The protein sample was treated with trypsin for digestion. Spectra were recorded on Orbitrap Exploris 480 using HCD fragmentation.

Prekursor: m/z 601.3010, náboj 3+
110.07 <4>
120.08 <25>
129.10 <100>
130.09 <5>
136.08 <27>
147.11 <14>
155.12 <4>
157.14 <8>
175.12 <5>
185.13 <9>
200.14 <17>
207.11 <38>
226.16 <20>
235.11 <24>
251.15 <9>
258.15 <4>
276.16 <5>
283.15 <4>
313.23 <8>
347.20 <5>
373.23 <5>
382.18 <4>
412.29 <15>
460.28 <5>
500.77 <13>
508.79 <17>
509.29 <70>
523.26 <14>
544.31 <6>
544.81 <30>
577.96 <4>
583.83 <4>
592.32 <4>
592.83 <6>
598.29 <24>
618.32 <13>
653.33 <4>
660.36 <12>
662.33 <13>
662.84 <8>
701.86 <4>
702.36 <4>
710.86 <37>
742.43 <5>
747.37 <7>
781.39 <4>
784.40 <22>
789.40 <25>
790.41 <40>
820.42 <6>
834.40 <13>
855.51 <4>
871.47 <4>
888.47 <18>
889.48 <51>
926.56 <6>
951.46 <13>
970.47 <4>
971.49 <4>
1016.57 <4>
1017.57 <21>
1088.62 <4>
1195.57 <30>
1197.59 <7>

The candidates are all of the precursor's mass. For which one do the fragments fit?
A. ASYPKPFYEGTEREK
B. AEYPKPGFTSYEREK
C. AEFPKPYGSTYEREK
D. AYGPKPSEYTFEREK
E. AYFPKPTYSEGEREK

Candidate E, AYFPKPTYSEGEREK. Count of matched b and y ions: 2 for A, 2 for B, 2 for C, 4 for D and 12 for E.

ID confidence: 0.99
Peaks accounted for:
y1-H2O	129.10
a2	207.11
y12²⁺	710.86
y10	1195.57
Imm-Y	136.08
Imm-F	120.08
b2	235.11
y10²⁺	598.29
y13²⁺	784.40
y1	147.11
y13³⁺	523.26
y5	618.32
y7	834.40
y11²⁺	662.33
b8-NH3	951.46
y6	747.37
y1-NH3	130.09
y2	276.16
y2-H2O	258.15
y12-H2O²⁺ iso1	702.36
y12-H2O²⁺	701.86
b3	382.18
y11-H2O²⁺	653.33
Probably mixed in: LAKVEAELAEK (2+, m/z 600.85): b2 185.13, b3 313.23, y3 347.20, b4 412.29, y4 460.28, y6 660.36, y7 789.40, y8 888.47, y9 1016.57